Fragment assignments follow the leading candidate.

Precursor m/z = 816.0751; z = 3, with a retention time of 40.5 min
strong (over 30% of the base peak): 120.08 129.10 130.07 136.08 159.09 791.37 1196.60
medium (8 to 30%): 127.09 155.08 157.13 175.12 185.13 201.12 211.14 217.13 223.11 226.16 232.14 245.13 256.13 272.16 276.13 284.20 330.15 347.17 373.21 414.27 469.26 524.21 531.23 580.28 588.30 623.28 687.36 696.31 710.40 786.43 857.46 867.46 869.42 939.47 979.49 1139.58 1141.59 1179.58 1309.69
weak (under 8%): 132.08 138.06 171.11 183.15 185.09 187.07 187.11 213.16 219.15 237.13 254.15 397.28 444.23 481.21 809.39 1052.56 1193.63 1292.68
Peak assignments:
mz,ion
175.12,y1
469.26,y3
710.40,y5
939.47,y7
1052.56,y8
1139.58,y9
1196.60,y10
1309.69,y11
524.21,b4
623.28,b5
791.37,b7
1179.58,y10-NH3
347.17,int(AFQ)
444.23,int(PAFQ)
120.08,immonium F
Proposed peptides:
1) [+43.0058]-HVEDVPAFQALGSLNDLQFFR | likely, 70%
Measured neutral mass: 2445.203 Da

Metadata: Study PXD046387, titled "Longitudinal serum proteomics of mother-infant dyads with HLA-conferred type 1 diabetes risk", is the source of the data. Sample from Homo sapiens. The sample was digested using trypsin. Peptides were fragmented with HCD and the spectra were recorded on Q Exactive HF.